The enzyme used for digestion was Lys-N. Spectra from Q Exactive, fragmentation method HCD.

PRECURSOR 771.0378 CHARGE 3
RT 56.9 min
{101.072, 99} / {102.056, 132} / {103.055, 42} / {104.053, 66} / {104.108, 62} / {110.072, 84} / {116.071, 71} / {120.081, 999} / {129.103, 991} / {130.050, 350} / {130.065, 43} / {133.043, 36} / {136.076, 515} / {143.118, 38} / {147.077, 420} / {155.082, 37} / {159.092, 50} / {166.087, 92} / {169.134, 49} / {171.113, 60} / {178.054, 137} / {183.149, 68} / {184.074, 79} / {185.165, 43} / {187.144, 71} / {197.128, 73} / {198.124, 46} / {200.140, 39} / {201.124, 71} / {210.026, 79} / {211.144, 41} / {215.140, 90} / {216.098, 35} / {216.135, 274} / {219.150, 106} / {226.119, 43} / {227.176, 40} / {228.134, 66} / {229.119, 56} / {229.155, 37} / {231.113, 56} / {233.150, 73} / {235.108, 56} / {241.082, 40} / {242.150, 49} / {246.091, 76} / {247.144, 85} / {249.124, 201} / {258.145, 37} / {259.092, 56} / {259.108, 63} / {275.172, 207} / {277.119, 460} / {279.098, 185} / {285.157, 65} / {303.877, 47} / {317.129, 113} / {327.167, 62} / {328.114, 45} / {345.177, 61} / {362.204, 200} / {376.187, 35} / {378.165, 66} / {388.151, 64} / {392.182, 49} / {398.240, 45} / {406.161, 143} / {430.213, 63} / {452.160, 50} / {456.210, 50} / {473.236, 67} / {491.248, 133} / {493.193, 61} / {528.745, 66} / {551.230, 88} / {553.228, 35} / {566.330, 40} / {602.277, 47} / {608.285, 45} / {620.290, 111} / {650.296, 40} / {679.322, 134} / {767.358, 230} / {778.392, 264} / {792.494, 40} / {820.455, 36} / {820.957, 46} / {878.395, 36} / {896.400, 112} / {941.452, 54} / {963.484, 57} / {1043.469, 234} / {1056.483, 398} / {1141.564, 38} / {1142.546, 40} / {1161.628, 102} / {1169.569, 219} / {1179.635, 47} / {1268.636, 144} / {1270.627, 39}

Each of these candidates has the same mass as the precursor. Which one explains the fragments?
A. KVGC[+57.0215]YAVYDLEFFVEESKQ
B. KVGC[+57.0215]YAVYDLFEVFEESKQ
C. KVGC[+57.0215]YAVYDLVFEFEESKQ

Option C, KVGC[+57.0215]YAVYDLVFEFEESKQ.

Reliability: 0.99
Marked peaks: y1 = 147.077, y2 = 275.172, y3 = 362.204, y4 = 491.248, y5 = 620.290, y6 = 767.358, y7 = 896.400, y8 = 1043.469, y9 = 1142.546, b5 = 608.285, b6 = 679.322, b7 = 778.392, b8 = 941.452, b9 = 1056.483, b9^2 = 528.745, b10 = 1169.569, b11 = 1268.636, y1-NH3 = 130.050, y2-NH3 = 258.145, y3-NH3 = 345.177, y4-H2O = 473.236, y5-H2O = 602.277, y7-H2O = 878.395, b2-NH3 = 211.144, internal-AV-CO = 143.118, internal-AV = 171.113, internal-SK-H2O = 198.124, internal-DL-CO = 201.124, internal-SK = 216.135, internal-VF-CO = 219.150, internal-DL = 229.119, internal-YA = 235.108, internal-EE-H2O = 241.082, internal-VF = 247.144, internal-FE-CO = 249.124, internal-EE = 259.092, internal-FE-H2O = 259.108, internal-FE = 277.119, internal-YD = 279.098, internal-VGC[+57.0215] = 317.129, internal-VFE = 376.187, internal-VYD = 378.165, internal-EFE-H2O = 388.151, internal-YDL = 392.182, internal-EFE = 406.161, internal-GC[+57.0215]YA = 452.160, internal-FEES = 493.193, internal-FEFE = 553.228, Imm-Q = 101.072, Imm-E = 102.056, Imm-F = 120.081, Imm-C(cam) = 133.043, Imm-Y = 136.076